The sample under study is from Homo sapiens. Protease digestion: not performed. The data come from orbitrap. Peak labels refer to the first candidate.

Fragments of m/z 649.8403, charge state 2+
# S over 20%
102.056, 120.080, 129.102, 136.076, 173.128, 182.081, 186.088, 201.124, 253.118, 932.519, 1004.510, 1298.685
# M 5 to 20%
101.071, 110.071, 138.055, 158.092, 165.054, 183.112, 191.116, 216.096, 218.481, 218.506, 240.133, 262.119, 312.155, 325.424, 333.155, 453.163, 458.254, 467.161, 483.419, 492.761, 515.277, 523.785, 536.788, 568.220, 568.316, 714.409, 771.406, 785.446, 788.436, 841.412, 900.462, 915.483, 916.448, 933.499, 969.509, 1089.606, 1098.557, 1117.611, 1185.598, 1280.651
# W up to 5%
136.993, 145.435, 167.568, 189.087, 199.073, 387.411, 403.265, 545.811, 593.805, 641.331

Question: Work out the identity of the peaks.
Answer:
  101.071 imm. Q
  102.056 imm. E
  120.080 imm. F
  136.076 imm. Y
  158.092 int(NA-CO)
  173.128 a2
  182.081 y1
  183.112 b2-H2O
  186.088 int(NA)
  201.124 b2
  253.118 y2
  262.119 int(FN)
  312.155 b3-H2O
  333.155 int(AFN)
  458.254 b4
  515.277 b9-NH3^2
  523.785 b9^2
  641.331 precursor-NH3^2
  714.409 b6
  785.446 b7
  841.412 y7
  915.483 b8-NH3
  932.519 b8
  969.509 y8
  1089.606 a10
  1098.557 y9
  1117.611 b10
  1185.598 y10

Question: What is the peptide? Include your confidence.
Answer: LSEKKQAFNAY 99%